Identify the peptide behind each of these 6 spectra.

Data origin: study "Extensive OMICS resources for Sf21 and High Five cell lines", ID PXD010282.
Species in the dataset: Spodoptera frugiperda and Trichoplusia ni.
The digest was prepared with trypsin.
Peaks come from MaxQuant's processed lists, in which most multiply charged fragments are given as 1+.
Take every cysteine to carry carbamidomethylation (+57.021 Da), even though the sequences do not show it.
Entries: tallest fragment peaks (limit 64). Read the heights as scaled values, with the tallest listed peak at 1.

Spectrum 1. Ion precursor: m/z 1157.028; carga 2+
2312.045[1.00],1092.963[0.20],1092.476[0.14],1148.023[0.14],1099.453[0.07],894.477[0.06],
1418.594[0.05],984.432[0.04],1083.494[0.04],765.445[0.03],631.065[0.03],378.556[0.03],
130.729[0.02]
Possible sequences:
1. MRPQQNGGDDGFDEPEVHRK at M+1 (confidence 0.90)
Measured neutral mass: 2312.041 Da (M+1 peak)
Marked peaks:
- 765.45: y_6
- 894.48: y_7
- 984.43: b_9
- 1099.45: b_10
- 1418.59: b_13
- 1083.49: b_19++
- 1148.02: precursor-NH3++

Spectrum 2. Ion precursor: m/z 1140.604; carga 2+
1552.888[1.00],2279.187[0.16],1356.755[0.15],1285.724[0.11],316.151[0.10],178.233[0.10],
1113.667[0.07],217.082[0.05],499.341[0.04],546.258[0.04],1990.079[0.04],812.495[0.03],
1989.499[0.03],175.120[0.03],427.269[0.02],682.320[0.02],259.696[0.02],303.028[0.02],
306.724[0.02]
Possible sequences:
1. SEVFTYPVAGDSTLGQKPVKR at M+1 (confidence 0.90)
Source protein: Nucleolar protein 58 (LOC113501219, A0A7E5WD37); Protein positions: 424-444; Measured neutral mass: 2279.193 Da (M+1 peak)
Marked peaks:
- 175.12: y_1
- 499.34: y_4
- 812.50: y_7
- 1113.67: y_10
- 1285.72: y_12
- 1356.76: y_13
- 1552.89: y_15
- 217.08: b_2
- 316.15: b_3
- 546.26: b_5-H2O
- 427.27: internal LGQK

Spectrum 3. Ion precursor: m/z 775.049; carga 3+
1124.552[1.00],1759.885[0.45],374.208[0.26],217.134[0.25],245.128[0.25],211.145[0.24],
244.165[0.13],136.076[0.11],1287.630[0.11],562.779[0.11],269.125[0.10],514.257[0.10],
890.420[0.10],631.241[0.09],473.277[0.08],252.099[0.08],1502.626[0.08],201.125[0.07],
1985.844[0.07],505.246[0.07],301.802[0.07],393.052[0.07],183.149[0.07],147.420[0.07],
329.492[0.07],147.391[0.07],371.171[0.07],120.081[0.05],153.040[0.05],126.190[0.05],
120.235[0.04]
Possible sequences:
1. NGPFFPLYVYPHSDYQHLK at M+1 (confidence 0.90)
Measured neutral mass: 2322.125 Da (M+1 peak)
Marked peaks:
- 514.26: y_8++
- 1124.55: y_9
- 562.78: y_9++
- 1759.89: y_14
- 269.13: b_3
- 505.25: y_8-H2O++
- 252.10: b_3-NH3
- 183.15: internal PL-CO
- 211.15: internal PL
- 217.13: internal PF-CO
- 245.13: internal PF
- 374.21: internal PLY
- 473.28: internal PLYV
- 120.08: F immonium
- 136.08: Y immonium

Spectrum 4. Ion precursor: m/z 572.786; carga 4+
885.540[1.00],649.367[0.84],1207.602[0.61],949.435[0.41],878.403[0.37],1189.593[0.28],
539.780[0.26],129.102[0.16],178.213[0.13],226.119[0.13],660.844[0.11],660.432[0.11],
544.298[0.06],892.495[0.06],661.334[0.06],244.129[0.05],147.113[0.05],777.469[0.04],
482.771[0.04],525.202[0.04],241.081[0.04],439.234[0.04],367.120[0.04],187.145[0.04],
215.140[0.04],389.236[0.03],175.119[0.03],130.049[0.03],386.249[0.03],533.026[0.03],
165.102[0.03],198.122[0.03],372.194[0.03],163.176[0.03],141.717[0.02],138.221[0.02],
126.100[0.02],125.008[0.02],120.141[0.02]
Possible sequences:
1. ESLIHDSNALEDADKPLTYR at M+1 (confidence 0.90)
Source protein: KAT8 regulatory NSL complex subunit 1 (LOC113505753, A0A7E5WU47); Protein positions: 11-30; Measured neutral mass: 2287.115 Da (M+1 peak)
Marked peaks:
- 175.12: y_1
- 439.23: y_3
- 649.37: y_5
- 777.47: y_6
- 389.24: y_6++
- 892.50: y_7
- 539.78: y_9++
- 1207.60: y_10
- 660.84: y_11++
- 1189.59: y_10-H2O
- 878.40: b_8-H2O
- 949.44: b_9-H2O
- 187.15: internal LT-CO
- 215.14: internal LT
- 244.13: internal DK

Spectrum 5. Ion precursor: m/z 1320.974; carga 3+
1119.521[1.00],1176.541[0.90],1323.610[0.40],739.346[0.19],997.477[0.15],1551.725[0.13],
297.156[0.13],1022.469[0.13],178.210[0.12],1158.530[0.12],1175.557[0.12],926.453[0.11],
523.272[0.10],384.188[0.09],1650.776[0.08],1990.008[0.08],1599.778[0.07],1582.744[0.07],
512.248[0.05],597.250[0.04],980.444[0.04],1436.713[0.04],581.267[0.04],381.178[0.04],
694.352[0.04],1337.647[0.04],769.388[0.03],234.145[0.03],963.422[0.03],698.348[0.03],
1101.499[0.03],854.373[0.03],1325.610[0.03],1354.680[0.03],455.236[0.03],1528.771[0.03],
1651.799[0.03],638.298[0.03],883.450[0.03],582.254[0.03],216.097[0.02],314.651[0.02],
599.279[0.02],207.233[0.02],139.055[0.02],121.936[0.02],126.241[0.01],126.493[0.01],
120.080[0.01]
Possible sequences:
1. VQSPTNAANNPFLSSAPAQSQSIVDLFGPPADTN(+0.98)STTSK (confidence 0.90)
Source protein: Phosphatidylinositol-binding clathrin assembly protein LAP isoform X1 (LOC113499322, A0A7E5W4X5); Protein positions: 399-437; Measured neutral mass: 3959.900 Da
Marked peaks:
- 234.15: y_2
- 523.27: y_5
- 638.30: y_6
- 739.35: y_7
- 854.37: y_8
- 1022.47: y_10
- 1119.52: y_11
- 1176.54: y_12
- 1323.61: y_13
- 1436.71: y_14
- 1551.73: y_15
- 1650.78: y_16
- 698.35: b_7
- 769.39: b_8
- 997.48: b_10
- 1354.68: b_13
- 1599.78: b_16
- 1101.50: y_11-H2O
- 1158.53: y_12-H2O
- 297.16: b_3-H2O
- 980.44: b_10-NH3
- 1337.65: b_13-NH3
- 1582.74: b_16-NH3
- 216.10: internal QS
- 381.18: internal PPAD
- 384.19: internal PTNA
- 512.25: internal PAQSQ
- 597.25: internal PPADTN(+0.98)
- 599.28: internal PAQSQS
- 120.08: F immonium

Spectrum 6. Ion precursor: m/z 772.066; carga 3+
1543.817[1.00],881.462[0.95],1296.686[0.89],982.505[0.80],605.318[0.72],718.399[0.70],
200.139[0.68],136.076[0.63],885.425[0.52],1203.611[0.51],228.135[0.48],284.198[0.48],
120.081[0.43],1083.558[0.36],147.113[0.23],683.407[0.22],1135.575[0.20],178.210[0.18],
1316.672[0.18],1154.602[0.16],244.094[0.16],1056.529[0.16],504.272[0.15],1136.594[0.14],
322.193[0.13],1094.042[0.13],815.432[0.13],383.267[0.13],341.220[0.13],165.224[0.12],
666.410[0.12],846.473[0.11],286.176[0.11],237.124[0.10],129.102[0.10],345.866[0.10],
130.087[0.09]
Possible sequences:
1. LGLVQTAYAN(+0.98)GAATTYITDELK (confidence 0.90)
Source protein: Phosphoacetylglucosamine mutase (LOC113495499, A0A7E5VP73); Protein positions: 328-349; Measured neutral mass: 2313.176 Da
Marked peaks:
- 147.11: y_1
- 504.27: y_4
- 605.32: y_5
- 718.40: y_6
- 881.46: y_7
- 982.51: y_8
- 1083.56: y_9
- 1154.60: y_10
- 284.20: b_3
- 383.27: b_4
- 683.41: b_7
- 846.47: b_8
- 129.10: y_1-H2O
- 130.09: y_1-NH3
- 1136.59: y_10-H2O
- 200.14: internal VQ-CO
- 228.14: internal VQ
- 244.09: internal AN(+0.98)G
- 341.22: internal LVQ
- 136.08: Y immonium